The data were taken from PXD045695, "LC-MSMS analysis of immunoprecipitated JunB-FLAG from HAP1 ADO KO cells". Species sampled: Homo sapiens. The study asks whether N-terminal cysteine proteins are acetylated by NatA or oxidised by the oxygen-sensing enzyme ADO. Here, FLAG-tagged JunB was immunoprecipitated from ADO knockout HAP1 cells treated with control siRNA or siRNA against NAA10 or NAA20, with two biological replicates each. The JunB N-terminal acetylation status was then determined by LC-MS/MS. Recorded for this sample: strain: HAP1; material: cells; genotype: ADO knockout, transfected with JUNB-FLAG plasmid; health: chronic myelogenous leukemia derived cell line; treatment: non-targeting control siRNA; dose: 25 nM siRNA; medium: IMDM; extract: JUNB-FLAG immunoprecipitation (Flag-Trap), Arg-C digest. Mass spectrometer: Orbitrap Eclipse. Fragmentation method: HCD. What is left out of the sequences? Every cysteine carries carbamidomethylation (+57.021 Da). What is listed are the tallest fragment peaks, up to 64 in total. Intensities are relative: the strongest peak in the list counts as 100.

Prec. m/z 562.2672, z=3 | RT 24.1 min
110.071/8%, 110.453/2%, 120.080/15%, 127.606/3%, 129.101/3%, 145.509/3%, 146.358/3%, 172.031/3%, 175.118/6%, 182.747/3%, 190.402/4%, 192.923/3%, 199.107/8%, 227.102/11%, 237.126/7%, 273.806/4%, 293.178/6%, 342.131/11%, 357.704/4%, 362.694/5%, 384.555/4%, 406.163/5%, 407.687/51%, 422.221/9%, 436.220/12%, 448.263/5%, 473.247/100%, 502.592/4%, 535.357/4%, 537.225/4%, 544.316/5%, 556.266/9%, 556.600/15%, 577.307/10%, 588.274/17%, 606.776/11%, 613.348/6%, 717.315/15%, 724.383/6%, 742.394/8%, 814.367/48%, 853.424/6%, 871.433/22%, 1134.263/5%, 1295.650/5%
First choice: HSKLFEEPEDPSNR - 99%
Chemical formula: C72H109N21O26
Theoretical neutral mass: 1683.7853 Da
Explained intensity: 82%
Backbone bonds with an ion: 7 of 13
Observed mass: 1683.780 Da
Annotated peaks:
110.071 imm. H
120.080 imm. F
175.118 y1+
199.107 internal EP-CO
227.102 internal EP
237.126 y4++
342.131 internal PED
362.694 b6-H2O++
406.163 internal FEE
407.687 y7++
436.220 b7++
448.263 b4-H2O+
473.247 y4+
556.266 precursor-H2O+++
556.600 precursor-NH3+++
588.274 y5+
606.776 b10++
613.348 b5+
717.315 y6+
724.383 b6-H2O+
742.394 b6+
814.367 y7+
853.424 b7-H2O+
871.433 b7+